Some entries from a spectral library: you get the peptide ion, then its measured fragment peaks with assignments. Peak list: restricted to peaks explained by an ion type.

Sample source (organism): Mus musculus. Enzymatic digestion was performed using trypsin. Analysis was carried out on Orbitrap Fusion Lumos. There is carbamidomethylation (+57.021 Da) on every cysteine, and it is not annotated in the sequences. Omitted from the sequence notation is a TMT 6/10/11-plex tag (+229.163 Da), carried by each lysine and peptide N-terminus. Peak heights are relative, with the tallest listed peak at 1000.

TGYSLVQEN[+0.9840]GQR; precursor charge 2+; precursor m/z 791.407
[112.09,32] imm R-NH3 | [158.09,54] y1-NH3 | [175.12,224] y1 | [186.09,50] int. GQ | [230.17,341] intact tag |
[286.15,55] y2-NH3 | [301.11,41] int. N[+0.9840]GQ | [303.22,60] a1 | [331.22,74] b1 | [343.17,59] y3-NH3 |
[360.20,1000] y3 | [388.24,86] b2 | [457.22,61] y4-H2O | [475.23,225] y4 | [523.31,106] a3 |
[551.30,120] b3 | [610.34,43] a4 | [620.32,37] b4-H2O | [638.33,196] b4 | [723.42,67] a5 |
[751.42,171] b5 | [822.49,34] a6 | [850.49,172] b6 | [978.55,68] b7 | [1222.61,65] b9
Chance of being right: 0.99

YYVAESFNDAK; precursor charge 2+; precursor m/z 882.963
[230.17,1000] intact tag | [365.24,169] a1 | [376.28,247] y1 | [393.23,428] b1 | [447.31,556] y2 |
[528.30,134] a2 | [556.30,410] b2 | [562.34,121] y3 | [627.37,108] a3 | [655.36,299] b3 |
[726.40,123] b4 | [855.45,136] b5 | [910.48,129] y6 | [1110.56,190] y8 | [1209.63,84] y9 |
[1318.61,124] b9
Chance of being right: 0.99